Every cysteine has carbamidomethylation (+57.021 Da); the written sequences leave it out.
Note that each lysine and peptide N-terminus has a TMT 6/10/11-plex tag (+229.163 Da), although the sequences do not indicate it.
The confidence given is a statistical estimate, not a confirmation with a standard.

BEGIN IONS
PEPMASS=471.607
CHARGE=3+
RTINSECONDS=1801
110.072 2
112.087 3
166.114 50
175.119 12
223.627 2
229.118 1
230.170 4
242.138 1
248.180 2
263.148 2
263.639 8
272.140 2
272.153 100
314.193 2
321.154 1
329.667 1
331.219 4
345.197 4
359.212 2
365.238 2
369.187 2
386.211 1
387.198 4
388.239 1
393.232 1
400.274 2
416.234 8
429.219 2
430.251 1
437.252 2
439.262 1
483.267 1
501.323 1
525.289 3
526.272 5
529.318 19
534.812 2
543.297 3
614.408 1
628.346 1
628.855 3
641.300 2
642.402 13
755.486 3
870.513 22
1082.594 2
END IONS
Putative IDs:
#1 DALLLDPDRR	secure
Mods: only the fixed ones
Chemical formula: C58[13C]4H106N17[15N]O19
Calculated monoisotopic mass: 1411.7986 Da
Cleavages seen: 9 of 9
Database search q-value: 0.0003
Order not fixed by the main ion series: none
Assignments:
y1	175.119
y2	331.219
y2^2	166.114
y3^2	223.627
y4	543.297
y4^2	272.153
y5^2	329.667
y6^2	386.211
y9^2	534.812
b1	345.197
b2	416.234
b3	529.318
b4	642.402
b5	755.486
b6	870.513
b8	1082.594
y2-17	314.193
y3-17	429.219
y4-18	525.289
y4-17	526.272
y4-18^2	263.148
y4-17^2	263.639
y5-17	641.300
y5-17^2	321.154
a2	388.239
a3	501.323
a4	614.408
LD internal	229.118
PDR internal	369.187
imm R-17	112.087
cleaved tag	230.170

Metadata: Sample: Oceanidesulfovibrio marinus. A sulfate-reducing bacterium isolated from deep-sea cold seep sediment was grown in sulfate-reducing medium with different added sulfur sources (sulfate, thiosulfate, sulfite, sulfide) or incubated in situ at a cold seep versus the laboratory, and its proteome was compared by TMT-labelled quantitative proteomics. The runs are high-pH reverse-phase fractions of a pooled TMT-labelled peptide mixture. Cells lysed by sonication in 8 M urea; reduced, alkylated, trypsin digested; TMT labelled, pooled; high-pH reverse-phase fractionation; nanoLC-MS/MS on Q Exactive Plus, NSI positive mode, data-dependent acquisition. Sample details: run type: fraction series; strain: CS1; material: cells. Digestion was done with trypsin. Instrument used: Q Exactive Plus. Fragmentation used: HCD.